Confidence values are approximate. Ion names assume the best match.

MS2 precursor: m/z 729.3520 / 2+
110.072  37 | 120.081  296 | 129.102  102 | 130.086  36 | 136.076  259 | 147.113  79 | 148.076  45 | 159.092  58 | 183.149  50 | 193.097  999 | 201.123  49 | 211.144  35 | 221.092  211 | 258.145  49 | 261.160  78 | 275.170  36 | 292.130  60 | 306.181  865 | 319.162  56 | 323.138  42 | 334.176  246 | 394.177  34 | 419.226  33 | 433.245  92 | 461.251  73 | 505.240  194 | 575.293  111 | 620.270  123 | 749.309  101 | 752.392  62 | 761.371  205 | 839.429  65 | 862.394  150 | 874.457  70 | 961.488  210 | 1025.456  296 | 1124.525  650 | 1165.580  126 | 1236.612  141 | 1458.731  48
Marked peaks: 129.102 -> y(1)-H2O | 130.086 -> y(1)-NH3 | 136.076 -> immonium Y | 147.113 -> y(1) | 159.092 -> immonium W | 193.097 -> a(1) | 221.092 -> b(1) | 306.181 -> a(2) | 319.162 -> y(3) | 334.176 -> b(2) | 433.245 -> b(3) | 505.240 -> y(4) | 620.270 -> y(5) | 749.309 -> y(6) | 862.394 -> y(7) | 1025.456 -> y(8) | 1124.525 -> y(9)
Ranked matches:
1. (cam)-YIVYLEDWGDK (85%)
2. something else (15%)
Elemental formula: C69H96N14O21
Theoretical neutral mass: 1456.6874 Da
Error: +1.4 ppm
Explained intensity: 70%
Precursor neutral mass: 1456.689 Da
Residues whose order the peaks leave open: G9-D10

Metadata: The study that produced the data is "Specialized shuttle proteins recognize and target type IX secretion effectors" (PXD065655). Species: Flavobacterium johnsoniae. Experimental condition: strain: CJ1827 (streptomycin-resistant derivative of ATCC 17061); material: cell lysate; medium: Casitone Yeast Extract (CYE); extract: anti-GFP co-immunoprecipitation after DSSO cross-linking. The digestion used trypsin. MS used: Q Exactive Plus. These are deconvoluted peaks, so an ion of higher charge, the precursor included, can appear at its 1+ m/z.